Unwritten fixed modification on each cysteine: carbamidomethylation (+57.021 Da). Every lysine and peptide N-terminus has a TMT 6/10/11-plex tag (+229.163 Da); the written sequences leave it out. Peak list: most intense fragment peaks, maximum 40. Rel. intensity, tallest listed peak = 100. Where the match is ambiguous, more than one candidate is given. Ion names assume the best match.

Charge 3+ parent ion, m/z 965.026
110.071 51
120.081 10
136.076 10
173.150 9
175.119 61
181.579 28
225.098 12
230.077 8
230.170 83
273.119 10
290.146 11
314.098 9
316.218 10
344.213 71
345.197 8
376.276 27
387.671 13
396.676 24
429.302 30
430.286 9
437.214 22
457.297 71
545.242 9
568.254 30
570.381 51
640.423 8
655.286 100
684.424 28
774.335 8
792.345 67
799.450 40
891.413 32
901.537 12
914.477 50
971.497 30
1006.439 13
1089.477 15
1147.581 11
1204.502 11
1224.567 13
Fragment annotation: y1 +R (175.119), y2 +D (290.146), y3 +F (437.214), y4 +M (568.254), y5 +S (655.286), y6 +H (792.345), y6++ (396.676), y7 +V (891.413), y8 +D (1006.439), b1 +N (344.213), b2 +I (457.297), b3 +L (570.381), b4 +N (684.424), b5 +D (799.450), b6 +D (914.477), b7 +G (971.497), y2-NH3 (273.119), y6-H2O (774.335), y6-H2O++ (387.671), y9-H3PO4 (1089.477), y9-H3PO4++ (545.242), y10-H3PO4 (1204.502), a1 (316.218), a2 (429.302), int. HS (225.098), int. ND (230.077), imm H (110.071), imm F (120.081), whole tag (230.170)
Leading candidate: NILNDDGS[Phospho]S[Phospho]DGNDT[Phospho]DVHSMFDR, 85%
Modified residues: phosphorylation on S8, phosphorylation on S9 and phosphorylation on T14
Share of listed intensity explained: 87%
Bond coverage: 15 of 21
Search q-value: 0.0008
Protein match: cAMP-dependent protein kinase regulatory subunit (PF3D7_1223100, Q7KQK0)
Position in protein: 106-127
Observed mass: 2892.056 Da

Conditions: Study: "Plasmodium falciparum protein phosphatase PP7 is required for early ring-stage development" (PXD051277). The sample was sourced from Plasmodium falciparum 3D7. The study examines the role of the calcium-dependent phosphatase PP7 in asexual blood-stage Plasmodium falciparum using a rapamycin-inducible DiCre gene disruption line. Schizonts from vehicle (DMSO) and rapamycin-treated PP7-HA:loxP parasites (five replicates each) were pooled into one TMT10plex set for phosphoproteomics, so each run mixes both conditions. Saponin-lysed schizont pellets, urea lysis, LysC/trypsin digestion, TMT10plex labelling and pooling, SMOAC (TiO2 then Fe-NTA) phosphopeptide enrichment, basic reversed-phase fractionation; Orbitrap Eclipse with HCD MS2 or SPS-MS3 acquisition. Recorded for this sample: strain: 3D7 DiCre PP7-HA:loxP; material: schizonts (saponin-lysed parasite pellet); medium: RPMI 1640 with Albumax II in human erythrocytes; extract: SMOAC phosphopeptide enrichment, basic reversed-phase fractionation; tmt channels: vehicle (DMSO) vs rapamycin-induced PP7 disruption, 5 each; fraction: fraction 4. Enzyme: trypsin. Note that the data were acquired on Orbitrap Eclipse with HCD fragmentation.